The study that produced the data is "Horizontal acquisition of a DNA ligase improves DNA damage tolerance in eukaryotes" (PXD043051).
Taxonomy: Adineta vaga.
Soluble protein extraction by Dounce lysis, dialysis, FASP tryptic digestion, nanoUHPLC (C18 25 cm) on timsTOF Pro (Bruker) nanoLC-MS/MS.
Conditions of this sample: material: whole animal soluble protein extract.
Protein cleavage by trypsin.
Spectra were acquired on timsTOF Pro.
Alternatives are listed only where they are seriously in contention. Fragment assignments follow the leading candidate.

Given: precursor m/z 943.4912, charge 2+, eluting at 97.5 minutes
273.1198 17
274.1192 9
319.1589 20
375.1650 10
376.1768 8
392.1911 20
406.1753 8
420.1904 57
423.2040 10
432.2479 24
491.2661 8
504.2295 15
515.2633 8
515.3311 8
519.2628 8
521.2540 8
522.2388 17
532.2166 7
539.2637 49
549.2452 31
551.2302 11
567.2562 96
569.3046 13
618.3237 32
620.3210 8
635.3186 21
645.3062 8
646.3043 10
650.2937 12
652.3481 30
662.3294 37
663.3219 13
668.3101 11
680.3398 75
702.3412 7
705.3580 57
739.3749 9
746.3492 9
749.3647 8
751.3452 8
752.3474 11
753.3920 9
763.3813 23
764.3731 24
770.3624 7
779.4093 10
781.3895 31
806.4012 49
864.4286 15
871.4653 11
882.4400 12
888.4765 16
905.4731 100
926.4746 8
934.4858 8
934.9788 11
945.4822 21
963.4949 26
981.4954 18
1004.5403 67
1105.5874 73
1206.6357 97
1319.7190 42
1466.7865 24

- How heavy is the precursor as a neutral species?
  1884.968 Da, i.e. (m/z − 1.00728) × 2.

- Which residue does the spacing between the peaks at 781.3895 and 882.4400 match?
  Gap of 101.0505 observed, consistent with residue mass 101.0477 for threonine (T).

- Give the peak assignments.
  319.1589	y3 +DGK
432.2479	y4 +L
618.3237	y5 +W
705.3580	y6 +S
806.4012	y7 +T
905.4731	y8 +V
1004.5403	y9 +V
1105.5874	y10 +T
1206.6357	y11 +T
1319.7190	y12 +I
1466.7865	y13 +F
871.4653	y15^2 +QF
273.1198	b3 +GSQ
420.1904	b4 +F
567.2562	b5 +F
680.3398	b6 +I
781.3895	b7 +T
882.4400	b8 +T
981.4954	b9 +V
549.2452	b5-H2O
662.3294	b6-H2O
663.3219	b6-NH3
763.3813	b7-H2O
864.4286	b8-H2O
963.4949	b9-H2O
392.1911	a4
539.2637	a5
652.3481	a6
753.3920	a7
934.4858	parent-H2O^2
934.9788	parent-NH3^2
274.1192	SW internal
375.1650	TSW internal
423.2040	QFF internal

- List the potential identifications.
  GSQFFITTVVTSWLDGK (secure, 99%)

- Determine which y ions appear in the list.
  y3, y4, y5, y6, y7, y8, y9, y10, y11, y12, y13 and y15.

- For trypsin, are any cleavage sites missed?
  The peptide contains none.

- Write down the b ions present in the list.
  b3, b4, b5, b6, b7, b8 and b9.

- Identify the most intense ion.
  m/z 905.4731 is y8: the last 8 residues (VTSWLDGK), charge 1+.